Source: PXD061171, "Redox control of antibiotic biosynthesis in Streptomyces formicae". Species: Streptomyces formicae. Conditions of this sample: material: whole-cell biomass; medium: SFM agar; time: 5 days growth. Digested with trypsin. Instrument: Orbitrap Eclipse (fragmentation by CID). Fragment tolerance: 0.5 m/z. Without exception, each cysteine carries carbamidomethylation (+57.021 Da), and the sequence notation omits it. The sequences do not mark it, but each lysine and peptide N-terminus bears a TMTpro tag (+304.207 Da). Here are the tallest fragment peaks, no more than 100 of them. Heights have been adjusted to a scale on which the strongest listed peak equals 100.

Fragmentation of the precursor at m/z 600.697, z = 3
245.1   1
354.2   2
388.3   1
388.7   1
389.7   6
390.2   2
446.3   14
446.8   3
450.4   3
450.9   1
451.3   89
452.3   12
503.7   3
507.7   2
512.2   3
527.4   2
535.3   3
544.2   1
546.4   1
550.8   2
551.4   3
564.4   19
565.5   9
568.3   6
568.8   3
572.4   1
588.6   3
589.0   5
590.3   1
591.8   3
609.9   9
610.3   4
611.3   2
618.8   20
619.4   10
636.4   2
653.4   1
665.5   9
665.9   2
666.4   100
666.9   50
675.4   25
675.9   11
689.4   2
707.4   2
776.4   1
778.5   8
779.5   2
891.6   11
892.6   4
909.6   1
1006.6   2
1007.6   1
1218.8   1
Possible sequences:
1. AFLAAIDETIK: 99%
Modified residues: only the fixed ones
Molecular formula: C71[13C]14H140N14[15N]4O23
Backbone bonds with an ion: 6 of 10
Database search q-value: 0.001
Peptide ends: one end was not made by the enzyme
Order not fixed by the main ion series: A1-A5
Peak identities:
| m/z | ion |
|---|---|
| 389.7 | b5++ |
| 446.3 | b6++ or y5-H2O++ |
| 451.3 | y1 |
| 452.3 | y1 isotope |
| 503.7 | b7++ |
| 564.4 | y2 |
| 565.5 | y2 isotope |
| 568.3 | b8++ |
| 609.9 | b9-H2O++ |
| 618.8 | b9++ |
| 665.5 | y3 |
| 666.4 | b10-H2O++ |
| 675.4 | b10++ |
| 689.4 | b4-H2O |
| 778.5 | b5 |
| 779.5 | b5 isotope |
| 891.6 | b6 |
| 892.6 | b6 isotope |
| 909.6 | y5 |
| 1006.6 | b7 |
| 1007.6 | b7 isotope |